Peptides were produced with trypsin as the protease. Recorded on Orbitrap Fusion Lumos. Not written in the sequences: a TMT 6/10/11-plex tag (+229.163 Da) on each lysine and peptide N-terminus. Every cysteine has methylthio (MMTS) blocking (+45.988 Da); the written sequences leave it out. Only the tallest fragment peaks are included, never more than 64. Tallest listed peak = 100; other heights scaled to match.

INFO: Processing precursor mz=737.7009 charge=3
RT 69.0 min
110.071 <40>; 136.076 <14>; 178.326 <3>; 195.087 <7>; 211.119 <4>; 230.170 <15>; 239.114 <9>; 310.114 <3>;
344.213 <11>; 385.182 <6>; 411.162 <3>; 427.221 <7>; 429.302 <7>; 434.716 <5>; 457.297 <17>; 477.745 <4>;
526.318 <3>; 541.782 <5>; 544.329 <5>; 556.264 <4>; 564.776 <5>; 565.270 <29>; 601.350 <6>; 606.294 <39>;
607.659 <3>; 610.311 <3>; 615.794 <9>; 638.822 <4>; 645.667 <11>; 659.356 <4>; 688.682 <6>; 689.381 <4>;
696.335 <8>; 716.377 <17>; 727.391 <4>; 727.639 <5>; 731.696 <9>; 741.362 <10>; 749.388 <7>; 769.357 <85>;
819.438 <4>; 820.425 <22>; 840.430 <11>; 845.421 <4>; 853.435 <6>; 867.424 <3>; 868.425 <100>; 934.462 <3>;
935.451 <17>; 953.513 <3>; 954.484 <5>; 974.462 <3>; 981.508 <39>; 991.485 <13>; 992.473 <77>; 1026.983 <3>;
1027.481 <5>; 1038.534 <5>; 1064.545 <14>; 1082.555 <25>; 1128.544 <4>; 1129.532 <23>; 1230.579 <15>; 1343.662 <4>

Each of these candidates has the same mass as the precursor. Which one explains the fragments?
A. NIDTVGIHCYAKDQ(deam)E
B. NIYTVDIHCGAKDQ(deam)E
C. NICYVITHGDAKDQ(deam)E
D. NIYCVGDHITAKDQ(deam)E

The answer is C, NICYVITHGDAKDQ(deam)E. The b and y ion matches total 5 for A, 5 for B, 19 for C and 8 for D.

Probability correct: 95%
Fragment annotation:
b5	868.425
b4	769.357
y7	992.473
H immonium	110.071
b3	606.294
b6	981.508
y8^2	565.270
b7	1082.555
y8	1129.532
y5	820.425
b2	457.297
y6	935.451
y9	1230.579
tag ion	230.170
b7-H2O	1064.545
Y immonium	136.076
b1	344.213
a5	840.430
a4	741.362
y9^2	615.794
precursor-H2O^3	731.696
internal TH	239.114
b10^2	696.335
a2	429.302
internal HG	195.087
y4	749.388
internal GDAK	601.350
internal DAK	544.329
b9^2	638.822
internal DAKD	659.356
y10	1343.662
y8-H2O^2	556.264
internal TH-CO	211.119
a6	953.513
y7-H2O	974.462
b8^2	610.311
internal HGD	310.114
internal THGD	411.162